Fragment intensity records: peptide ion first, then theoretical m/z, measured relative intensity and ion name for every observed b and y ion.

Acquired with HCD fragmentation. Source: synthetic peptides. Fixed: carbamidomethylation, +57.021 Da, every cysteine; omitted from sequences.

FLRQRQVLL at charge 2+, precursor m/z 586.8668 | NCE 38
132.102 66 y1
245.186 41 y2
261.160 26 b2
351.214 100 b5 2+
415.243 48 b6 2+
417.261 28 b3
464.777 21 b7 2+
521.319 18 b8 2+
756.473 52 y6

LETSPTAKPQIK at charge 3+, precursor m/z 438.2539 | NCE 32
147.113 21 y1
243.134 20 b2
260.197 6 y2
393.248 8 y7 2+
441.774 100 y8 2+
485.308 55 y4
535.814 11 y10 2+
600.335 8 y11 2+
613.403 8 y5
684.440 17 y6
785.488 18 y7
882.541 31 y8
969.573 6 y9

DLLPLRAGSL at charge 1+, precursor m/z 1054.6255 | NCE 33
229.118 7 b2
342.202 5 b3
439.255 4 b4
503.294 3 y5
552.339 1 b5
708.440 13 b6
713.430 12 y7
779.477 3 b7
826.515 14 y8
836.499 1 b8
923.531 5 b9
939.599 100 y9

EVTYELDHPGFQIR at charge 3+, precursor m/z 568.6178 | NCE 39
175.119 11 y1
229.118 5 b2
288.203 2 y2
359.206 7 y6 2+
416.262 2 y3
427.735 5 y7 2+
485.249 3 y8 2+
541.791 3 y9 2+
563.330 3 y4
606.312 6 y10 2+
620.352 17 y5
622.272 1 b5
687.844 3 y11 2+
717.404 100 y6
738.367 2 y12 2+
854.463 21 y7
969.490 7 y8
1082.574 3 y9
1211.617 3 y10

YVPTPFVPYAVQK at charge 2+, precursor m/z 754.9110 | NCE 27
147.113 1 y1
263.139 11 b2
275.171 2 y2
353.200 1 y6 2+
360.192 1 b3
374.240 1 y3
402.734 1 y7 2+
445.277 1 y4
461.239 2 b4
476.269 1 y8 2+
524.795 100 y9 2+
575.319 10 y10 2+
608.340 1 y5
623.845 43 y11 2+
673.379 3 y12 2+
705.393 54 y6
804.461 11 y7
951.530 5 y8
1048.583 56 y9
1149.630 4 y10
1246.683 24 y11

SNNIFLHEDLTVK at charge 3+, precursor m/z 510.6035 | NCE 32
147.113 46 y1
202.082 80 b2
246.181 20 y2
316.125 14 b3
347.229 10 y3
421.224 100 y7 2+
429.209 3 b4
460.313 19 y4
477.766 56 y8 2+
551.301 87 y9 2+
575.340 17 y5
607.843 29 y10 2+
664.864 38 y11 2+
704.383 48 y6
721.886 9 y12 2+
841.441 67 y7
954.525 33 y8
1101.594 29 y9

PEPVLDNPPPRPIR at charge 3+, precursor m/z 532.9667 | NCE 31
175.119 2 y1
227.103 17 b2
324.155 1 b3
368.235 1 y6 2+
385.256 1 y3
416.761 7 y7 2+
423.224 1 b4
473.783 24 y8 2+
531.296 8 y9 2+
587.838 28 y10 2+
637.372 12 y11 2+
685.899 100 y12 2+
735.462 1 y6
750.420 5 y13 2+
832.515 2 y7
946.558 1 y8
1061.585 1 y9
1174.669 1 y10

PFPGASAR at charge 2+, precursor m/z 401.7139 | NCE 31
175.119 5 y1
245.128 10 b2
246.156 1 y2
279.653 33 y6 2+
333.188 1 y3
353.188 2 y7 2+
404.225 3 y4
461.247 21 y5
558.299 100 y6
705.368 6 y7

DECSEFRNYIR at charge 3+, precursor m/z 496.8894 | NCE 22
175.119 1 y1
245.077 15 b2
288.203 1 y2
361.209 2 y5 2+
405.107 3 b3
434.743 8 y6 2+
451.266 1 y3
462.679 1 b7 2+
492.139 1 b4
499.264 5 y7 2+
542.780 35 y8 2+
565.309 1 y4
621.182 1 b5
622.796 100 y9 2+
687.317 3 y10 2+